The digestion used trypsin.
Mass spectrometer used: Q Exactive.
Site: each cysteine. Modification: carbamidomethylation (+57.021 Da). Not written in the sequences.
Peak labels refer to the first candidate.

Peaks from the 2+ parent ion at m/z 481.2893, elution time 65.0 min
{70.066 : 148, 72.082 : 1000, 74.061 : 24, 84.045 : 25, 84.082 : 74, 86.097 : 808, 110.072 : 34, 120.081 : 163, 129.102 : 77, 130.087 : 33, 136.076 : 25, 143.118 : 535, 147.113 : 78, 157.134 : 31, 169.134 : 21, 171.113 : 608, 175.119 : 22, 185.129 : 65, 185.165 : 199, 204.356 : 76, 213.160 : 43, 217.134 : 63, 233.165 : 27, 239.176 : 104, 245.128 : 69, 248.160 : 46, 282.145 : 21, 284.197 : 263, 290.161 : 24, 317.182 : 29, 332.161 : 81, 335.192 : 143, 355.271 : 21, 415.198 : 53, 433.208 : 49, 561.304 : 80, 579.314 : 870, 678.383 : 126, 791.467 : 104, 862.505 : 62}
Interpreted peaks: 147.113 y1 | 248.160 y2 | 335.192 y3 | 579.314 y5 | 290.161 y5^2+ | 678.383 y6 | 791.467 y7 | 862.505 y8 | 171.113 b2 | 284.197 b3 | 129.102 y1-H2O | 130.087 y1-NH3 | 317.182 y3-H2O | 561.304 y5-H2O | 143.118 a2 | 157.134 internal AL-CO | 185.129 internal AL | 185.165 internal LV-CO | 213.160 internal LV | 217.134 internal PF-CO | 245.128 internal PF | 332.161 internal PFS | 433.208 internal PFST | 70.066 Imm-P | 72.082 Imm-V | 74.061 Imm-T | 84.082 Imm-K-NH3 | 86.097 Imm-L/I | 120.081 Imm-F
First choice: VALVPFSTK (almost certain)
Modifications: none; Elemental formula: C46H76N10O12; Monoisotopic mass: 960.5644 Da; Error: -0.4 ppm; Explained intensity: 93%; Bonds covered: 7 of 8; Order not shown by the fragments: P5-F6